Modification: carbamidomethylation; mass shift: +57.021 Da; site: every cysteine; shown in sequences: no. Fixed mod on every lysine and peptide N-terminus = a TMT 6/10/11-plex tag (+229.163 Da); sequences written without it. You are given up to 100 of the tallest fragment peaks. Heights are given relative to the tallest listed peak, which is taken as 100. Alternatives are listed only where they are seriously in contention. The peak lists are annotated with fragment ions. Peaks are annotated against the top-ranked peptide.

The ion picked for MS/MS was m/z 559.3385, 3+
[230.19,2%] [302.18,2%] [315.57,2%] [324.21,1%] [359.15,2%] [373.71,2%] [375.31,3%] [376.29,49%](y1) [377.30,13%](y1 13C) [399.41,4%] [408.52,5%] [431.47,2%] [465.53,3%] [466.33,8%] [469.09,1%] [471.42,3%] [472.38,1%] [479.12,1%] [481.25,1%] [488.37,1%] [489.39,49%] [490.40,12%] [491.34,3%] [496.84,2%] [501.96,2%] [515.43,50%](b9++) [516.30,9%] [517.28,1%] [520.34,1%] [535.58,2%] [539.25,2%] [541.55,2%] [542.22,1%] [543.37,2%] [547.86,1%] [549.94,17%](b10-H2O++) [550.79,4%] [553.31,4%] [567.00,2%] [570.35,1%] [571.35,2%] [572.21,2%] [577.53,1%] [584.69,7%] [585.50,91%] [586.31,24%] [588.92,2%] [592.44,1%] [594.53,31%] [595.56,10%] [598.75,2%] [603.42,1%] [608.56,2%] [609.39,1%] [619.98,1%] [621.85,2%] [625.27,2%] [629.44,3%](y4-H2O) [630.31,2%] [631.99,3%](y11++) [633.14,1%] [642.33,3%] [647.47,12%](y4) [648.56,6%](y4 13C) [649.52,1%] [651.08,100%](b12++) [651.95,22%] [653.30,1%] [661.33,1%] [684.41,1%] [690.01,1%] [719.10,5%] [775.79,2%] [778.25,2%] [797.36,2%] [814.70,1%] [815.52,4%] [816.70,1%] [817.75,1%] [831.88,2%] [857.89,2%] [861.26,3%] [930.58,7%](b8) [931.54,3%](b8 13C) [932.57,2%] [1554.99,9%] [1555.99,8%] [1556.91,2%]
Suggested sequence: ALSGSATLVSSPK (75%); else something else (25%)
Observed mass: 1674.994 Da

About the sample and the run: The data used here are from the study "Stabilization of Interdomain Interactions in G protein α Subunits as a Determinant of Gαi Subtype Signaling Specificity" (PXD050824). Sampled organism(s): Homo sapiens. Digested with trypsin. Instrument used: Orbitrap Fusion. Fragmentation used: CID. Fragments were measured at unit resolution, so match them within 0.5 m/z.